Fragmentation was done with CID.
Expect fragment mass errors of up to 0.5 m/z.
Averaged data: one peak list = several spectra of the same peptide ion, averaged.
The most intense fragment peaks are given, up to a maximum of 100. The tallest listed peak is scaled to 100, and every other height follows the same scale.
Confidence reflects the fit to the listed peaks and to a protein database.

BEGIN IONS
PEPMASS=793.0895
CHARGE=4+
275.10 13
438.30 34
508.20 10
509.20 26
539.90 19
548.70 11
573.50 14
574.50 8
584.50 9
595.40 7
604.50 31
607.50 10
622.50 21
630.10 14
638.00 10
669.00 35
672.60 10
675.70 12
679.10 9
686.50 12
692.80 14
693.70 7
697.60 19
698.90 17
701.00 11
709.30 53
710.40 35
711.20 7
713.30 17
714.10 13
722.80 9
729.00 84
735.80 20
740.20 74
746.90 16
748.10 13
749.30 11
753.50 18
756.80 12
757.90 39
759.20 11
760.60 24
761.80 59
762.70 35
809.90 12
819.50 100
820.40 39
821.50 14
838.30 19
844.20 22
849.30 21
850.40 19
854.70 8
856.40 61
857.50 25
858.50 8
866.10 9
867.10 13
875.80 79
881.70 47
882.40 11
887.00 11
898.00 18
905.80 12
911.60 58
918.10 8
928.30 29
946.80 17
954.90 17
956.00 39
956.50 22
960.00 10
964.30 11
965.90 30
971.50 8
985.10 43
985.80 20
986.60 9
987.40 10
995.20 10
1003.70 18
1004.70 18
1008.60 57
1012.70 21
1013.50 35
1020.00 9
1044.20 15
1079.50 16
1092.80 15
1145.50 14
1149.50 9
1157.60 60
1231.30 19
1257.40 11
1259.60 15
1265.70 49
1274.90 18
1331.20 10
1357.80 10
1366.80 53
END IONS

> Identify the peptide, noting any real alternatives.
1. IPGGASHAEEEEEGEDLC(cam)NC(cam)EFSLAYGAK (prob. 0.99)

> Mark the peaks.
275.10 (y3+); 438.30 (y4+); 509.20 (y5+); 622.50 (y6+); 709.30 (y7+); 856.40 (y8+); 1145.50 (y10+); 1259.60 (y11+); 539.90 (b11++); 604.50 (b12++); 669.00 (b13++); 697.60 (b14++); 761.80 (b15++); 819.50 (b16++); 875.80 (b17++); 956.00 (b18++); 1092.80 (b20++); 1157.60 (b21++); 1331.20 (b24++); 1366.80 (b25++); 595.40 (b12-H2O++); 857.50 (y8+ M+1)

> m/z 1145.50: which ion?
m/z 1145.50 is due to y10+, that is, the last 10 residues (CEFSLAYGAK), charge 1+.

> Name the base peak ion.
For m/z 819.50, the assignment is b16++: the first 16 residues (IPGGASHAEEEEEGED), charge 2+.

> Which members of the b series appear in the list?
b11, b12, b13, b14, b15, b16, b17, b18, b20, b21, b24 and b25.

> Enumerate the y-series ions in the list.
y3, y4, y5, y6, y7, y8, y10 and y11.